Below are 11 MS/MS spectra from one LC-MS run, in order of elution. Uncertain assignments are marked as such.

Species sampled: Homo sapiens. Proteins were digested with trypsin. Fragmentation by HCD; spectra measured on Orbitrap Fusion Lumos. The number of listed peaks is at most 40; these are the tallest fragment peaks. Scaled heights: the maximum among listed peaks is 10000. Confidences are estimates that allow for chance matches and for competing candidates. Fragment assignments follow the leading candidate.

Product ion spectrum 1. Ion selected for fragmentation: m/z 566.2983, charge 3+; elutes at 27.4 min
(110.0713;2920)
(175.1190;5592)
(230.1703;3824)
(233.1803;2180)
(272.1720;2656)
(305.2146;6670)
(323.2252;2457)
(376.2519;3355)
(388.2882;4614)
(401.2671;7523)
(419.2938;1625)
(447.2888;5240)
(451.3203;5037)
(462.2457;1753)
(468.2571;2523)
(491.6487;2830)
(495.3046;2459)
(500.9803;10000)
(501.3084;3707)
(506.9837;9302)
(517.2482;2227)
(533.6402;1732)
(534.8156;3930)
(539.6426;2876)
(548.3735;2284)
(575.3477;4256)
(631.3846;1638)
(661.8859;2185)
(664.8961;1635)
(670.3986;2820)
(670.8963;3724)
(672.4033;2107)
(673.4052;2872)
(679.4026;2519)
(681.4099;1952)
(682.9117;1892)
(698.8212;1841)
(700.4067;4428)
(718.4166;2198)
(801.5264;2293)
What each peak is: 451.3203 [y1] | 801.5264 [y4] | 401.2671 [y4^2] | 631.3846 [b3-98] | 533.6402 [precursor-98^3] | 305.2146 [tag ion]
Sequences that fit:
#1 [+304.2071]-RTS[+79.9663]S[+79.9663]PPRK[+304.2071] [about even, 45%]
#2 [+304.2071]-RT[+79.9663]SS[+79.9663]PPRK[+304.2071] [about even, 45%]
Localization is not certain.

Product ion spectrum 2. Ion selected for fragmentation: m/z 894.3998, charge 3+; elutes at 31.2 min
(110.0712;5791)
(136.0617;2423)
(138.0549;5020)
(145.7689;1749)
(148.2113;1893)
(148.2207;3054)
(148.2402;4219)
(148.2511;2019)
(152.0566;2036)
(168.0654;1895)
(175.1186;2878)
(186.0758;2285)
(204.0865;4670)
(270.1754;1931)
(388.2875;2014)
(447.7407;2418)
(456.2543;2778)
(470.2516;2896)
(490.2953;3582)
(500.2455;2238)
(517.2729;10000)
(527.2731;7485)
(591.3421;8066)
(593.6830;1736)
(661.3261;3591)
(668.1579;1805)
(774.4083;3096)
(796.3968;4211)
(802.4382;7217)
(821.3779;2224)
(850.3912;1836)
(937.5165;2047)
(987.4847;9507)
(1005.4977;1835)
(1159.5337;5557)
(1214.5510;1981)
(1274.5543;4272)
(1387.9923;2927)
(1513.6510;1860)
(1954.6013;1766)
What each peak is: 175.1186 [y1] | 517.2729 [y5] | 661.3261 [y7] | 774.4083 [y8] | 490.2953 [b2] | 591.3421 [b3] | 802.4382 [b5] | 470.2516 [b6^2] | 527.2731 [b7^2] | 500.2455 [y5-17] | 987.4847 [y11-98] | 1159.5337 [y13-98] | 1274.5543 [y14-98] | 110.0712 [imm H]
Sequences that fit:
#1 [+304.2071]-GQTPNHNQQDGDSGS[+79.9663]LGSPSASR [more likely than not, 70%]
#2 [+304.2071]-GQTPNHNQQDGDS[+79.9663]GSLGSPSASR [less likely, 30%]
Localization is not certain.

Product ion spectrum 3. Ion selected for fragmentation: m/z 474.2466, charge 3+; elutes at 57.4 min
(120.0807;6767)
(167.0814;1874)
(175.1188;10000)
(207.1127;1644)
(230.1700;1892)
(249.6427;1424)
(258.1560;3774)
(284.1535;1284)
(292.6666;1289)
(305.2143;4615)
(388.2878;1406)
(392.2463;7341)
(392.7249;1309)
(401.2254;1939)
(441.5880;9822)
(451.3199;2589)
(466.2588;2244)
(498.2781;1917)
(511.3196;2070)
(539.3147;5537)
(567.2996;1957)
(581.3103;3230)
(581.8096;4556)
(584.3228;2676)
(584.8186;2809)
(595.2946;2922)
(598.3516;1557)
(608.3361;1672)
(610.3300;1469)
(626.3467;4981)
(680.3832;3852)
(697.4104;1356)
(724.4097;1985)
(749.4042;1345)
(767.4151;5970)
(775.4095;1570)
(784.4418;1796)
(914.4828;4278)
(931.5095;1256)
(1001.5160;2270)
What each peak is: 175.1188 [y1] | 258.1560 [y4^2] | 392.2463 [b1] | 539.3147 [b2] | 626.3467 [b3] | 401.2254 [y3-17] | 498.2781 [y4-17] | 249.6427 [y4-17^2] | 584.3228 [y5-98] | 292.6666 [y5-98^2] | 697.4104 [y6-98] | 784.4418 [y7-98] | 392.7249 [y7-98^2] | 931.5095 [y8-98] | 466.2588 [y8-98^2] | 608.3361 [b3-18] | 511.3196 [a2] | 598.3516 [a3] | 441.5880 [precursor-98^3] | 120.0807 [imm F] | 305.2143 [tag ion]
Sequences that fit:
#1 [+304.2071]-SFSIS[+79.9663]PSRR [almost certain, 99%]

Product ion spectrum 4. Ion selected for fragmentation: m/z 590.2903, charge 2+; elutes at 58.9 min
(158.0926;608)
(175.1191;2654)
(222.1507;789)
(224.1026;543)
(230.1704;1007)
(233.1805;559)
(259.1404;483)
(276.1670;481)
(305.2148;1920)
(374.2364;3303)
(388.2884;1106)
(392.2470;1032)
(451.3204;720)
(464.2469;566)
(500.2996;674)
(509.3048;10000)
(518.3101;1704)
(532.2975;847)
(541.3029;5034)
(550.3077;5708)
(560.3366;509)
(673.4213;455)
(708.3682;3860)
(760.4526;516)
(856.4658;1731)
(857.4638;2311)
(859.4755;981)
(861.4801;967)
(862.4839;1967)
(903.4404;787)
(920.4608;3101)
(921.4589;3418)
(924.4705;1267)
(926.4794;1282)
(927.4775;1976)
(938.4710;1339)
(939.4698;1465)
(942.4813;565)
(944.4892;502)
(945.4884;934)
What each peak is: 175.1191 [y1] | 276.1670 [y2] | 464.2469 [y4] | 708.3682 [y6] | 158.0926 [y1-17] | 259.1404 [y2-17] | 541.3029 [precursor-98^2] | 305.2148 [tag ion]
Sequences that fit:
#1 [+304.2071]-S[+79.9663]PFSTTR [almost certain, 99%]

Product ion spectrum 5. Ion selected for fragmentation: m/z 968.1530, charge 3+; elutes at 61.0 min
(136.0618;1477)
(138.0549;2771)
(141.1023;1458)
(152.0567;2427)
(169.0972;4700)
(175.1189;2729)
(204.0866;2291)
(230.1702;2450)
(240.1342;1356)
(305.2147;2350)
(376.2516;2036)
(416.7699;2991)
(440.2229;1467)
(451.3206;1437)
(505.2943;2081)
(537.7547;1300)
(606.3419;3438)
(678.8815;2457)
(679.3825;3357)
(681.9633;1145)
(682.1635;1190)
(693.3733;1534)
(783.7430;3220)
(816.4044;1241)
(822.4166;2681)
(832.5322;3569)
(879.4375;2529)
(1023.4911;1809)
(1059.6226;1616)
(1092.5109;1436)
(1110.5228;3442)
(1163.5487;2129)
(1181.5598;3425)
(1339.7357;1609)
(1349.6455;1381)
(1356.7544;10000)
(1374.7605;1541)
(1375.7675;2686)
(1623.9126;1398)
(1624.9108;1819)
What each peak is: 175.1189 [y1] | 832.5322 [y4] | 416.7699 [y4^2] | 376.2516 [b1] | 505.2943 [b2] | 606.3419 [b3] | 693.3733 [b4] | 822.4166 [b5] | 879.4375 [b6] | 1023.4911 [b8] | 1110.5228 [b9] | 1181.5598 [b10] | 1349.6455 [b12] | 1059.6226 [y7-98] | 1356.7544 [y10-98] | 678.8815 [y10-98^2] | 1623.9126 [y13-98] | 1092.5109 [b9-18] | 1163.5487 [b10-18] | 141.1023 [int(AP-28)] | 169.0972 [int(AP)] | 240.1342 [int(APA)] | 305.2147 [tag ion] | 679.3825 [y10-98^2 13C] | 1624.9108 [y13-98 13C]
Sequences that fit:
#1 [+304.2071]-AETSEGSGSAPAVPEASAS[+79.9663]PK[+304.2071]QR [highly likely, 95%]
#2 [+304.2071]-AETSEGSGSAPAVPEAS[+79.9663]ASPK[+304.2071]QR [less likely, 5%]
Localization is not certain.

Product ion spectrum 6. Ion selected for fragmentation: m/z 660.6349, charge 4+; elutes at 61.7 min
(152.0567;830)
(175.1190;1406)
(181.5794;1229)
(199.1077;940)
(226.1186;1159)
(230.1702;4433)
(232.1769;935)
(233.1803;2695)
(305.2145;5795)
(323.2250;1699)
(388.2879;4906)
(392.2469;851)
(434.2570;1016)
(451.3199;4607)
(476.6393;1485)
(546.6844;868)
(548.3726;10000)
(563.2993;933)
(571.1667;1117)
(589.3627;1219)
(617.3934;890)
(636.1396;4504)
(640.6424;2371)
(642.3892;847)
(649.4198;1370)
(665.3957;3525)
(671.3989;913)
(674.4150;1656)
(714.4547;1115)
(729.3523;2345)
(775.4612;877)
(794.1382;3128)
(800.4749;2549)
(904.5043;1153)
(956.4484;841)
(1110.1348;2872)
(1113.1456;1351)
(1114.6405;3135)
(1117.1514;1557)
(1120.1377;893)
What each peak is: 451.3199 [y1] | 548.3726 [y2] | 434.2570 [b1] | 563.2993 [b2] | 714.4547 [b4^2] | 476.6393 [b4^3] | 546.6844 [b6^3] | 642.3892 [b9^3] | 617.3934 [y3-98] | 674.4150 [y4-98] | 775.4612 [y5-98] | 904.5043 [y6-98] | 1114.6405 [y8-98] | 636.1396 [precursor-98^4] | 305.2145 [tag ion]
Sequences that fit:
#1 [+304.2071]-EEK[+304.2071]K[+304.2071]PIETGS[+79.9663]PK[+304.2071] [almost certain, 98%]

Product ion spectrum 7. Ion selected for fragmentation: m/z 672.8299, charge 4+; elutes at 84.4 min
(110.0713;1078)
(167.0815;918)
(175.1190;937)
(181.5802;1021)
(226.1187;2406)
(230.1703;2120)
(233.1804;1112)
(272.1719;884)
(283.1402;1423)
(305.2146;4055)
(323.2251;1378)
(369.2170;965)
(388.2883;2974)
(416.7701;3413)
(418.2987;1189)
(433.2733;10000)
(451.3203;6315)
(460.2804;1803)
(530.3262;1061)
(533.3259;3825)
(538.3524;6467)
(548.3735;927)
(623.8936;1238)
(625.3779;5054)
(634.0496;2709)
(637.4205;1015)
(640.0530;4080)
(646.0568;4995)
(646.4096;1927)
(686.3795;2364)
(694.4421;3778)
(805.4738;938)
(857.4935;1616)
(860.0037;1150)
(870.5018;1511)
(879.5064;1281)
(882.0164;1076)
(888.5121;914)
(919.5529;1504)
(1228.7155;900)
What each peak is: 451.3203 [y1] | 538.3524 [y2] | 637.4205 [y3] | 694.4421 [y4] | 919.5529 [y6] | 460.2804 [y6^2] | 433.2733 [b1] | 530.3262 [b2] | 805.4738 [y5-17] | 686.3795 [b4-98] | 283.1402 [int(PQG)] | 305.2146 [tag ion]
Sequences that fit:
#1 [+304.2071]-QPSS[+79.9663]PSGEGDGGELSPQGVSK[+304.2071] [about even, 60%]
#2 [+304.2071]-QPS[+79.9663]SPSGEGDGGELSPQGVSK[+304.2071] [less likely, 20%]
#3 [+304.2071]-QPSSPSGEGDGGELS[+79.9663]PQGVSK[+304.2071] [less likely, 5%]
Localization is not certain.

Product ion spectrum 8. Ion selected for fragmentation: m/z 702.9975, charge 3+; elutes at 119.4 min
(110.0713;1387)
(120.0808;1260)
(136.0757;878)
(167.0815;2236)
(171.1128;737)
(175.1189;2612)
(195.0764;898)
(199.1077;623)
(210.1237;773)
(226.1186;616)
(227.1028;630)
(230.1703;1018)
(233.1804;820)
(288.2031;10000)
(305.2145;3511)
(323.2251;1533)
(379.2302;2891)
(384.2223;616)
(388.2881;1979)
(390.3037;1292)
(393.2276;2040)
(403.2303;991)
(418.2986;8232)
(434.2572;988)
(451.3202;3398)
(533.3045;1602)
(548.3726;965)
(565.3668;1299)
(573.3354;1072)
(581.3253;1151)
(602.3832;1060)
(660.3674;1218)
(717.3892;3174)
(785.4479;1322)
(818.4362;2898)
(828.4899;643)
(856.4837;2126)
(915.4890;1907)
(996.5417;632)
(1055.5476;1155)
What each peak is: 175.1189 [y1] | 288.2031 [y2] | 403.2303 [y3] | 573.3354 [y5] | 660.3674 [y6] | 717.3892 [y7] | 818.4362 [y8] | 915.4890 [y9] | 418.2986 [b1] | 602.3832 [b3] | 1055.5476 [y11-98] | 785.4479 [b6-98] | 856.4837 [b7-98] | 390.3037 [a1] | 171.1128 [int(AV)] | 199.1077 [int(PT)] | 305.2145 [tag ion]
Sequences that fit:
#1 [+304.2071]-LPSGS[+79.9663]GAAS[+79.9663]PTGSAVDIR [highly likely, 90%]
#2 [+304.2071]-LPS[+79.9663]GSGAAS[+79.9663]PTGSAVDIR [less likely, 5%]
Localization is not certain.

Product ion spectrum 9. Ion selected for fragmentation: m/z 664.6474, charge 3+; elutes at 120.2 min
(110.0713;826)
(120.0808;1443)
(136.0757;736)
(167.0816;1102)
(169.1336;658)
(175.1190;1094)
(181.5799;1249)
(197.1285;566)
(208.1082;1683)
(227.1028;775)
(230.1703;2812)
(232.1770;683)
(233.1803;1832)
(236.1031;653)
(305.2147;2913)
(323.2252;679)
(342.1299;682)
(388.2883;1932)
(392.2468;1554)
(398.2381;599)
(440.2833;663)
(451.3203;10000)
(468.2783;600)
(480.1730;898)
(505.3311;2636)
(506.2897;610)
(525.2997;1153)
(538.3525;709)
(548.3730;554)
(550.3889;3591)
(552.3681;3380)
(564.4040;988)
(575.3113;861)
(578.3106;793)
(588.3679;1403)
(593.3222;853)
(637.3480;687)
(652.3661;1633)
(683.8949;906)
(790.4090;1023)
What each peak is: 451.3203 [y1] | 552.3681 [y2] | 392.2468 [b1] | 505.3311 [b2] | 652.3661 [b3] | 588.3679 [b3-64] | 342.1299 [int(PED)] | 305.2147 [tag ion]
Sequences that fit:
#1 [+304.2071]-SLM[+15.9949]S[+79.9663]S[+79.9663]PEDLTK[+304.2071] [almost certain, 98%]

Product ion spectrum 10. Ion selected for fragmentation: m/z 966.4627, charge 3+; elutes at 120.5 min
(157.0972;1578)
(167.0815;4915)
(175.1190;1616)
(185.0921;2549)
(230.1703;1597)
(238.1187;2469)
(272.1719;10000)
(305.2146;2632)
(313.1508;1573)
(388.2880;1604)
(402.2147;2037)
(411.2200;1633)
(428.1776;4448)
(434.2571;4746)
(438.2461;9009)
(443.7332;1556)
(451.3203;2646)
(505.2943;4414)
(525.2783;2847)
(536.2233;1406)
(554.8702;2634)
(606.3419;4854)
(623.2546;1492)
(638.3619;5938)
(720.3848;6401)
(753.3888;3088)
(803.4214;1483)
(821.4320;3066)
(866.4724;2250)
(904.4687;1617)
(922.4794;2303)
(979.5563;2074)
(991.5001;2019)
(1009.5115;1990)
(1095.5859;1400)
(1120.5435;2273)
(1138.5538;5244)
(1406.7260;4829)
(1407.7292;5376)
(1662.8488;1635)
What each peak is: 175.1190 [y1] | 272.1719 [y2] | 536.2233 [y4] | 623.2546 [y5] | 434.2571 [b1] | 505.2943 [b2] | 606.3419 [b3] | 720.3848 [b4] | 821.4320 [b5] | 922.4794 [b6] | 1009.5115 [b7] | 1138.5538 [b8] | 438.2461 [y4-98] | 525.2783 [y5-98] | 638.3619 [y6-98] | 753.3888 [y7-98] | 866.4724 [y8-98] | 979.5563 [y9-98] | 1406.7260 [y13-98] | 803.4214 [b5-18] | 904.4687 [b6-18] | 991.5001 [b7-18] | 1120.5435 [b8-18] | 157.0972 [int(PS-28)] | 167.0815 [int(PS-18)] | 185.0921 [int(PS)] | 313.1508 [int(PSQ)] | 428.1776 [int(PSQD)] | 305.2146 [tag ion] | 1407.7292 [y13-98 13C]
Sequences that fit:
#1 [+304.2071]-EATNTTSEPSAPSQDLLDLSPS[+79.9663]PR [almost certain, 99%]

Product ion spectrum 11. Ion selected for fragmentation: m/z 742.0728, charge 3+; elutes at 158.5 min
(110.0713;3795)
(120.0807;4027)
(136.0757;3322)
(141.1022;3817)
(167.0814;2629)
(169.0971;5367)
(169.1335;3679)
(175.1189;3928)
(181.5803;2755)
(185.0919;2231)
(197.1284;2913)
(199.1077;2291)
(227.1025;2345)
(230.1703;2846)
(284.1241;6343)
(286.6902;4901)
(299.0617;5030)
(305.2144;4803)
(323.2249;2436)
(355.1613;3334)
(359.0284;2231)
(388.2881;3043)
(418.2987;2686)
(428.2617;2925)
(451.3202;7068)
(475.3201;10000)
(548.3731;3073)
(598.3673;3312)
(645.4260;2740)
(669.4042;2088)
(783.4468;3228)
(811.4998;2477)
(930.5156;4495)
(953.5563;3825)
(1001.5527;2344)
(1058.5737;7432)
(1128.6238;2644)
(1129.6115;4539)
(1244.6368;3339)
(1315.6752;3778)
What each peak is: 175.1189 [y1] | 428.2617 [y4] | 475.3201 [b2] | 953.5563 [y9-98] | 811.4998 [b6-18] | 120.0807 [imm F] | 305.2144 [tag ion]
Sequences that fit:
#1 [+304.2071]-GLPLGSAVSSPVLFS[+79.9663]PVGR [about even, 55%]